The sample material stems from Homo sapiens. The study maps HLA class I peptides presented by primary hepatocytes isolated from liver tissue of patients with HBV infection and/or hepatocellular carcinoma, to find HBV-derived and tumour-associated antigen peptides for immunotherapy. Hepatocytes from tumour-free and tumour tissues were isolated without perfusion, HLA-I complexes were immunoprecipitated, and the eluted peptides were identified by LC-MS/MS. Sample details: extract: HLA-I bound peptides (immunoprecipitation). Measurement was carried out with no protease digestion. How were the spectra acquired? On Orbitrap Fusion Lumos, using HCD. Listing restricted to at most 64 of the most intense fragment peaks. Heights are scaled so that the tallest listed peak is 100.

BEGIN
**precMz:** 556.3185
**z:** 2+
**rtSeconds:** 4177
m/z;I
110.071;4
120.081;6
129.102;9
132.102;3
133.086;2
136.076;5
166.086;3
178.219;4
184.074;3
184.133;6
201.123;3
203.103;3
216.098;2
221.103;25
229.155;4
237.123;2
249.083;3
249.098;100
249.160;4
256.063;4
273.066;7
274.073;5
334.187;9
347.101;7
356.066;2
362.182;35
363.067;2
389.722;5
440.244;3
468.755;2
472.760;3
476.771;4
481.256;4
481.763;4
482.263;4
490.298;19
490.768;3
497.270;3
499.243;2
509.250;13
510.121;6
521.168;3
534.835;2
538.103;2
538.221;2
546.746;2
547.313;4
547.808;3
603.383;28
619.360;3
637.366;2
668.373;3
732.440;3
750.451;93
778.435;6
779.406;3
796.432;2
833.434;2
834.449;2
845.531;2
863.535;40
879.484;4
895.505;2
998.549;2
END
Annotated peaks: y1 = 132.102 | y4 = 490.298 | y5 = 603.383 | y6 = 750.451 | y7 = 863.535 | b2 = 249.098 | b3 = 362.182 | b4 = 509.250 | b6 = 778.435 | b6 2+ = 389.722 | b7 = 879.484 | b7 2+ = 440.244 | b8 2+ = 490.768 | y6-H2O = 732.440 | y7-H2O = 845.531 | b8-H2O 2+ = 481.763 | a2 = 221.103 | a3 = 334.187 | a4 = 481.256 | precursor-H2O 2+ = 547.313 | precursor-NH3 2+ = 547.808 | internal TT = 203.103 | imm H = 110.071 | imm F = 120.081 | b8-H2O 2+ iso1 = 482.263
Peptide call: (-17.03)-QHIFLRTTL 99%
Modified residues: cyclisation to pyroglutamate on the N-terminus; Molecular formula: C52H82N14O13; Theoretical neutral mass: 1110.6186 Da; Mass error: +3.5 ppm; Bond coverage: 7 of 8; Species: Homo sapiens; Precursor neutral mass: 1110.622 Da; Order taken from the database: Q1-H2